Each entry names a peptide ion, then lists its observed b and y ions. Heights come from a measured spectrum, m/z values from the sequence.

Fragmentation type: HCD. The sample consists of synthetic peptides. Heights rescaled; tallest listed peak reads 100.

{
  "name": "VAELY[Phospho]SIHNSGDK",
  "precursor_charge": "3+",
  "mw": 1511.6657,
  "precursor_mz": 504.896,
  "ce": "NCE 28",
  "msms": [[147.11,16,"y1"],[171.11,44,"b2"],[300.16,5,"b3"],[406.19,7,"y4"],[413.24,7,"b4"],[429.21,4,"y8 2+"],[520.24,18,"y5"],[550.72,29,"y9 2+"],[607.27,68,"y10 2+"],[657.30,32,"y6"],[671.79,27,"y11 2+"],[707.31,100,"y12 2+"],[857.41,16,"y8"],[1100.44,20,"y9"]]
}

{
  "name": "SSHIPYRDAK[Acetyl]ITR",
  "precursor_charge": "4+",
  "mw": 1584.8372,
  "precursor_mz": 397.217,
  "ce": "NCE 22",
  "msms": [[175.12,10,"y1"],[195.13,3,"y3 2+"],[276.17,83,"y2"],[280.18,2,"y4 2+"],[312.13,38,"b3"],[315.70,2,"y5 2+"],[387.88,19,"y9 3+"],[389.25,100,"y3"],[399.87,8,"b10 3+"],[425.21,26,"b4"],[451.26,9,"y7 2+"],[471.25,6,"b12 3+"],[478.73,13,"b8 2+"],[500.28,21,"y12 3+"],[514.25,23,"b9 2+"],[532.80,14,"y8 2+"],[581.32,50,"y9 2+"],[599.30,45,"b10 2+"],[637.86,6,"y10 2+"],[745.42,1,"y6"]]
}

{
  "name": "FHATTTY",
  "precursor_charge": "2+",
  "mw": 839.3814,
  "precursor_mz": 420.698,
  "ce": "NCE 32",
  "msms": [[182.08,100,"y1"],[283.13,11,"y2"],[285.13,86,"b2"],[356.17,44,"b3"],[457.22,13,"b4"],[558.27,7,"b5"],[659.31,3,"b6"]]
}

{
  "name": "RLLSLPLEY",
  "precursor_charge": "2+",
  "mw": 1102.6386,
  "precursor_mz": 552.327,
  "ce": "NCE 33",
  "msms": [[182.08,35,"y1"],[311.12,4,"y2"],[340.73,11,"b6 2+"],[383.28,3,"b3"],[470.31,7,"b4"],[521.26,8,"y4"],[583.39,100,"b5"],[680.45,2,"b6"],[793.53,57,"b7"],[922.57,46,"b8"]]
}

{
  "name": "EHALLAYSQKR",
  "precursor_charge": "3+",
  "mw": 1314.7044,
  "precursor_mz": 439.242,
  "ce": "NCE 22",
  "msms": [[259.66,2,"y4 2+"],[267.11,3,"b2"],[341.19,2,"y5 2+"],[376.71,2,"y6 2+"],[431.27,1,"y3"],[433.25,100,"y7 2+"],[489.79,4,"y8 2+"],[518.30,5,"y4"],[525.31,14,"y9 2+"],[564.31,1,"b5"],[635.35,2,"b6"],[681.37,2,"y5"],[752.40,1,"y6"]]
}

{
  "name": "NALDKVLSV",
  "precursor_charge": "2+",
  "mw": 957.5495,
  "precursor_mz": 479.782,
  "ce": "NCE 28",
  "msms": [[118.09,29,"y1"],[186.09,78,"b2"],[205.12,85,"y2"],[299.17,32,"b3"],[318.20,5,"y3"],[387.24,5,"y7 2+"],[414.20,6,"b4"],[421.24,2,"b8 2+"],[542.29,6,"b5"],[545.37,15,"y5"],[641.36,27,"b6"],[660.39,85,"y6"],[754.45,31,"b7"],[773.48,100,"y7"],[841.48,13,"b8"],[844.51,10,"y8"]]
}